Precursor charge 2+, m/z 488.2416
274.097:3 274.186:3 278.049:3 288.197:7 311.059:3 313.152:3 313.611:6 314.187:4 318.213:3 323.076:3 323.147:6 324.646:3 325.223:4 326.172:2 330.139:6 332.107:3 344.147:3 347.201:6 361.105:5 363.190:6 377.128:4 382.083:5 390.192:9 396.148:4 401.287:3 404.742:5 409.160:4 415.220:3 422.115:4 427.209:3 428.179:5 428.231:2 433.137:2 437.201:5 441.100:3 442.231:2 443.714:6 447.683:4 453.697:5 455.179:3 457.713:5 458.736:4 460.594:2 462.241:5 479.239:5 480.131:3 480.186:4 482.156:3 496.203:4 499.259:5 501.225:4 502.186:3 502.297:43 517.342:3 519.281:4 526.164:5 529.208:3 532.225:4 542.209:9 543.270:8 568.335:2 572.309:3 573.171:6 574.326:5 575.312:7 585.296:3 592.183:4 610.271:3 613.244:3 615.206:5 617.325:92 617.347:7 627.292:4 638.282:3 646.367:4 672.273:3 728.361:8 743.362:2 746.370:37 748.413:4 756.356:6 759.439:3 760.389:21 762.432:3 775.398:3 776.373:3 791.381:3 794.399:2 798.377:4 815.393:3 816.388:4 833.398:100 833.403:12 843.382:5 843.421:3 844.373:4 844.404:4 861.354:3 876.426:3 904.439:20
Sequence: AASEDDLVR 0.99
Monoisotopic mass: 974.4669 Da
Explained intensity: 46%
Backbone bonds with an ion: 6 of 8
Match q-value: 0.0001
Organism: Brucella abortus
Residues the ladder does not order: D6-L7, V8-R9
Fragment assignments:
* 274.186 = y2+
* 332.107 = int(SED)
* 344.147 = int(DDL)
* 443.714 = y8-H2O++
* 479.239 = precursor-H2O++
* 502.297 = y4+
* 617.325 = y5+
* 728.361 = y6-H2O+
* 746.370 = y6+
* 815.393 = y7-H2O+
* 833.398 = y7+
* 904.439 = y8+

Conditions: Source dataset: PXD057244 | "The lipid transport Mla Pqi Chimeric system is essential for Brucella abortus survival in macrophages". Species sampled: Brucella abortus. Sample details: material: cell lysate; extract: Strep-tag affinity pull-down of MpcA (MagStrep XT beads). The proteins underwent trypsin digestion. Instrument of acquisition: timsTOF Pro.